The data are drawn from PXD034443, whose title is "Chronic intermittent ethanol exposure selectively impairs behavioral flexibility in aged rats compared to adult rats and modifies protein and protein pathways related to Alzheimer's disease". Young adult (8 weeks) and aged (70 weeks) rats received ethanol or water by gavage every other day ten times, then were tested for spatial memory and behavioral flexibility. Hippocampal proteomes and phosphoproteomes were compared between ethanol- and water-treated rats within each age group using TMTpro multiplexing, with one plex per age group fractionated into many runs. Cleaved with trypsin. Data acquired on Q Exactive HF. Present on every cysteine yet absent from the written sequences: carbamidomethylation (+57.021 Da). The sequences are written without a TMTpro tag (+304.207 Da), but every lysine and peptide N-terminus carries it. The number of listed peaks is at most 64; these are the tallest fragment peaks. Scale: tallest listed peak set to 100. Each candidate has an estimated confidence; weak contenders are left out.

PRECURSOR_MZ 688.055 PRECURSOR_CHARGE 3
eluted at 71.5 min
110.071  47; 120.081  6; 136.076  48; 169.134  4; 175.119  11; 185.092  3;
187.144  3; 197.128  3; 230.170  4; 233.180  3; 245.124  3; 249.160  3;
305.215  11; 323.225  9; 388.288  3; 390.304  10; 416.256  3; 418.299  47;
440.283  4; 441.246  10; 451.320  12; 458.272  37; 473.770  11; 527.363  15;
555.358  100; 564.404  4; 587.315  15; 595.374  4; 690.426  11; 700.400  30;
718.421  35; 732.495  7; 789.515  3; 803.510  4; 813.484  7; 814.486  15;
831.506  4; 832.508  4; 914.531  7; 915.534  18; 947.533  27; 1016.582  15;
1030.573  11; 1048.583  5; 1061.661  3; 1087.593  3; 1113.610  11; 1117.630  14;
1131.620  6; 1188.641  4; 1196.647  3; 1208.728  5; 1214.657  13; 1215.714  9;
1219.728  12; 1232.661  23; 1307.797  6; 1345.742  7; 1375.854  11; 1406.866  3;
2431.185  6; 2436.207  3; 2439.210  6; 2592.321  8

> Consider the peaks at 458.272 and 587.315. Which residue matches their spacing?
With a residue mass of 129.043, glutamate (E) matches the gap of 129.043.

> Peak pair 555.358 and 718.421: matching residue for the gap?
Gap 163.063: tyrosine (Y), residue mass 163.063.

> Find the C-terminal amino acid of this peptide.
Arginine [R].

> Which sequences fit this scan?
1) IHYLDTTTLIEPVSR - very high, 99%

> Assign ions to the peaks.
110.071: imm(H) | 136.076: imm(Y) | 169.134: PV-28 internal | 175.119: y1 | 197.128: PV internal | 245.124: y2-17 | 305.215: tag ion | 390.304: a1 | 416.256: b4^2+ | 418.299: b1 | 441.246: y4-17 | 458.272: y4 | 473.770: b5^2+ | 527.363: a2 | 555.358: b2 | 587.315: y5 | 690.426: a3 | 700.400: y6 | 718.421: b3 | 803.510: a4 | 813.484: y7 | 831.506: b4 | 832.508: b4 M+1 | 914.531: y8

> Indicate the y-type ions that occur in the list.
y1, y4, y5, y6, y7 and y8.

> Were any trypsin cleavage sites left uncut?
No missed sites.

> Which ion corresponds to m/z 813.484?
Ion y7 is the peak at m/z 813.484: the last 7 residues (LIEPVSR), charge 1+.